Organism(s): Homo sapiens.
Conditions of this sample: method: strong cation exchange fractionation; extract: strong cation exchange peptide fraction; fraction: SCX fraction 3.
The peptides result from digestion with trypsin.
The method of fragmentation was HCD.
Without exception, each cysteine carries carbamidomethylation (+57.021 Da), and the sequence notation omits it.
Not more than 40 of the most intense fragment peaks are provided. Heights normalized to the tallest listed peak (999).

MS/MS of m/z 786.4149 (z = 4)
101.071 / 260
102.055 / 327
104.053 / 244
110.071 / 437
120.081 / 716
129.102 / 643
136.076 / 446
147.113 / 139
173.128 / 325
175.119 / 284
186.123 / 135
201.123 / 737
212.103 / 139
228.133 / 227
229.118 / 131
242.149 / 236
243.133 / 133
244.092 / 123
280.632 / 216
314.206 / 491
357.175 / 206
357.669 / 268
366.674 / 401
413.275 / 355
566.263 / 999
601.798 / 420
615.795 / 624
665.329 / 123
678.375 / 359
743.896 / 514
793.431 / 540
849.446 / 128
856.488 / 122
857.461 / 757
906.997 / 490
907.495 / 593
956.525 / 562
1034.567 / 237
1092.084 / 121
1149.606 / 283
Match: HVDAHATLNDGVVVQVMGLLSNNNQALRR at M+1 (confidence 90%)
Mods: none
Chemical formula: C132H221N45O42S
Cleavages seen: 13 of 28
Protein's organism: Homo sapiens
Fragment annotation: imm(Q) (101.071); imm(M) (104.053); imm(H) (110.071); internal-LS-CO (173.128); y(1) (175.119); internal-LS (201.123); b(4)(2+) (212.103); internal-LN (228.133); b(5)(2+) (280.632); internal-LLS (314.206); b(7)-H2O(2+) (357.669); b(7)(2+) (366.674); b(11)(2+) (566.263); b(12)(2+) (615.795); b(13)(2+) (665.329); y(12)(2+) (678.375); y(13)(2+) (743.896); y(14)(2+) (793.431); y(15)(2+) (857.461); y(16)(2+) (906.997); y(16)(2+) isotope (907.495); y(17)(2+) (956.525); y(19)(2+) (1034.567); y(20)(2+) (1092.084)